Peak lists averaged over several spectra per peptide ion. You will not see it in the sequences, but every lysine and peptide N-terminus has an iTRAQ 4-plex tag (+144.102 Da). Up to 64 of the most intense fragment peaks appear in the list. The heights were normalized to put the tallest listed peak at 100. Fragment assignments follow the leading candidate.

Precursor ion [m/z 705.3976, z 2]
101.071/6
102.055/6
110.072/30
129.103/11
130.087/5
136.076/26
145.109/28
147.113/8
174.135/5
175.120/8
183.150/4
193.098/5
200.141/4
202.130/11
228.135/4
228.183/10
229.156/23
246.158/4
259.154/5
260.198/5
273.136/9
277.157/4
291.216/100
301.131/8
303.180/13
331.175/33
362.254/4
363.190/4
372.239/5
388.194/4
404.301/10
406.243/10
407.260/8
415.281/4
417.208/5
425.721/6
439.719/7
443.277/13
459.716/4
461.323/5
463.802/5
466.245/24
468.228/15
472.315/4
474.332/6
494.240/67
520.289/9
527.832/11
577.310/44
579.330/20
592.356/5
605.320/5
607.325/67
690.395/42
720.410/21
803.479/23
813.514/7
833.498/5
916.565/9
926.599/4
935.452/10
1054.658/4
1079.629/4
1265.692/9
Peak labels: y1 291.216, y2 406.243, y3 520.289, y4 577.310, y5 690.395, y6 803.479, y7 916.565, y8 1079.629, b1 202.130, b2 331.175, b3 494.240, b4 607.325, b5 720.410, b6 833.498, a1 174.135, a2 303.180, a3 466.245, a4 579.330, int. YL 277.157, imm(E) 102.055, imm(Y) 136.076, cleaved tag 145.109
Candidates: {"GEYLILGNDK": 0.99}
PTMs: only the fixed ones
Monoisotopic mass: 1408.7806 Da
Intensity explained: 64%
Bond coverage: 9 of 9

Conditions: The sample derives from Plasmodium falciparum. Ion dissociation was performed by HCD.